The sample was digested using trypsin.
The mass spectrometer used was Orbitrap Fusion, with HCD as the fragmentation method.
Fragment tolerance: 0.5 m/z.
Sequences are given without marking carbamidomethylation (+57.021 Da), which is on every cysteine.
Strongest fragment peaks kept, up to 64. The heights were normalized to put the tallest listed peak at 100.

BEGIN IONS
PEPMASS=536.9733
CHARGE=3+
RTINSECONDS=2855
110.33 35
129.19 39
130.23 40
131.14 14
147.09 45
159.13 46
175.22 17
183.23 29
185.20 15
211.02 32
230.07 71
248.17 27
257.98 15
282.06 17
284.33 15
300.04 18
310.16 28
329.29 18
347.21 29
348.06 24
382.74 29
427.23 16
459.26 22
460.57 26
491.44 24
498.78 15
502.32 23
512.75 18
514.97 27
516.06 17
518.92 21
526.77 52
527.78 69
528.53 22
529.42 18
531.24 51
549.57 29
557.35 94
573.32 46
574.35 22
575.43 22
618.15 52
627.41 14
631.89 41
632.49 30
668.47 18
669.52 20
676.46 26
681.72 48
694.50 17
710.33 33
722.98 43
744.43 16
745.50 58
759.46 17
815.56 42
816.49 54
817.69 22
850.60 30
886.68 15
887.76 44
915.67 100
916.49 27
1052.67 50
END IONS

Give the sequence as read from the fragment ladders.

Neutral precursor mass: 1607.898 Da, from m/z 536.9733 at charge 3+.

Series: y; read from: C-terminus; start: water plus a proton (19.018):
y1 147.09: +128.07 = K/Q
y2 248.17: +101.08 = T
y3 347.21: +99.04 = V
y4 460.57: +113.36 = L/I
y5 557.35: +96.78 = P
y6 694.50: +137.15 = H
y? 850.60: +156.10 = tentatively R, or G + V, order unknown
Delta mass, final y ion to intact peptide (MH+): 758.31 = residues not identified by this step

Series: b; read from: N-terminus; start: a proton (1.007):
b? 502.32: +501.31 = residues not identified by this step
b? 573.32: +71.00 = A
b? 759.46: +186.14 = W
b? 816.49: +57.03 = G
b? 915.67: +99.18 = V
b? 1052.67: +137.00 = H

These steps get as far as [gap 501.31]AWGVHPLVT(K/Q), leaving the gaps open. Each L may be isoleucine.

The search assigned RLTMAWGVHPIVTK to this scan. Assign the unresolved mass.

501.31 Da is RLTM, whose residues add up to 501.273.
Its calculated mass is 1607.897 Da, and the precursor gives 1607.898.

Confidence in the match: 0.99
Fragment ions: immonium H (110.33); a1 or y1-H2O (129.19); y1 (147.09); immonium W (159.13); y2 (248.17); y3-H2O (329.29); y3 (347.21); y4 (460.57); b4 (502.32); y9++ (518.92); b9++ (526.77); precursor-H2O+++ (531.24); y5 (557.35); b5 (573.32); b5 isotope (574.35); b11++ (631.89); y6-H2O (676.46); b12++ (681.72); y6 (694.50); b6 (759.46); b7 (816.49); b7 isotope (817.69); y8 (850.60); b8 (915.67); b8 isotope (916.49); b9 (1052.67)